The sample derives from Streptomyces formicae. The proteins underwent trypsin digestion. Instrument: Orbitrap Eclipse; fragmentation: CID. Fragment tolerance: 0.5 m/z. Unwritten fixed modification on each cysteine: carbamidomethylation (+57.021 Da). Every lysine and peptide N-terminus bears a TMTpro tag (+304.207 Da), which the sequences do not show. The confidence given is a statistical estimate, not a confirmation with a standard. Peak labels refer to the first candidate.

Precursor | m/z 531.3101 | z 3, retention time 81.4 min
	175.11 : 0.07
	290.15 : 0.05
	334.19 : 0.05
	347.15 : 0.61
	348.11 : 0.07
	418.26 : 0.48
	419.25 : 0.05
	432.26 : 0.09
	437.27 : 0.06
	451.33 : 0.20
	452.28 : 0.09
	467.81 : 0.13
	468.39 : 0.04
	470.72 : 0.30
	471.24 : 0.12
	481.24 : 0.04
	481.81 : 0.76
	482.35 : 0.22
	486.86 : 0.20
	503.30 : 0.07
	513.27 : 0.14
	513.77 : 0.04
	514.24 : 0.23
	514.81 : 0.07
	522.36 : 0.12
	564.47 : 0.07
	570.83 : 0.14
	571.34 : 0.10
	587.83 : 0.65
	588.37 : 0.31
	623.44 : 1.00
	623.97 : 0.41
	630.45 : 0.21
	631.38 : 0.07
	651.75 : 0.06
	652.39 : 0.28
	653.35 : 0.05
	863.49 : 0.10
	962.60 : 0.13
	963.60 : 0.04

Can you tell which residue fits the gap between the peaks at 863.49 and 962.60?
Taking the difference yields 99.11, in agreement with valine (V), residue mass 99.07.

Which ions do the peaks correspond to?
175.11 [y1], 290.15 [y2], 347.15 [y3], 418.26 [y4], 419.25 [y4 iso1], 432.26 [b6++], 470.72 [y10++], 481.81 [b7++], 513.27 [y5-H2O], 514.24 [y5-NH3], 522.36 [b8-H2O++], 587.83 [b9++], 623.44 [b10++], 630.45 [y6], 631.38 [y6 iso1], 651.75 [b11++], 652.39 [b3], 653.35 [b3 iso1], 863.49 [b6], 962.60 [b7], 963.60 [b7 iso1]

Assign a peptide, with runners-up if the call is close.
VTFPGGVVLAGDR
Estimated probability: 0.99
Alternatives: -

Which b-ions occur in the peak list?
b3, b6, b7, b9, b10 and b11.

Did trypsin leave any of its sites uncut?
Missed sites: 0.